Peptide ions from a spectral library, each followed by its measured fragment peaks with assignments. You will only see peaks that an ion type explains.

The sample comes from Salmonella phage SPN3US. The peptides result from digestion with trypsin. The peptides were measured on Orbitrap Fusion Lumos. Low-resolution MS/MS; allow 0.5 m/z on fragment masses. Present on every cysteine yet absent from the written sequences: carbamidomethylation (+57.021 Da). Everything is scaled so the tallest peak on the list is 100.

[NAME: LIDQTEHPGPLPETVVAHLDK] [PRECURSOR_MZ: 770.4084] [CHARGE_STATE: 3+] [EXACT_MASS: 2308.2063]
Ion m/z | I | annotation
:--- | :--- | :---
110.1 | 23 | H immonium
147.1 | 5 | y1
199.2 | 100 | a2
227.1 | 28 | b2
244.1 | 5 | y2-18
262.2 | 6 | y2
342.3 | 10 | b3
375.2 | 10 | y3
496.3 | 6 | b9^2
512.3 | 16 | y4
555.0 | 17 | y10^2
583.3 | 24 | y5
584.3 | 9 | y5+i
611.2 | 19 | y11^2
682.4 | 18 | y6
737.3 | 14 | y14^2
781.5 | 7 | y7
837.4 | 8 | b7
882.5 | 12 | y8
883.5 | 6 | y8+i
975.5 | 13 | y18-18^2
1011.6 | 5 | y9
1033.5 | 9 | y19-17^2 or y19-18^2
1041.9 | 10 | y19^2
1108.6 | 22 | y10
1109.6 | 11 | y10+i
1201.6 | 7 | b11
1472.7 | 4 | y14
END
Assignment confidence: 99%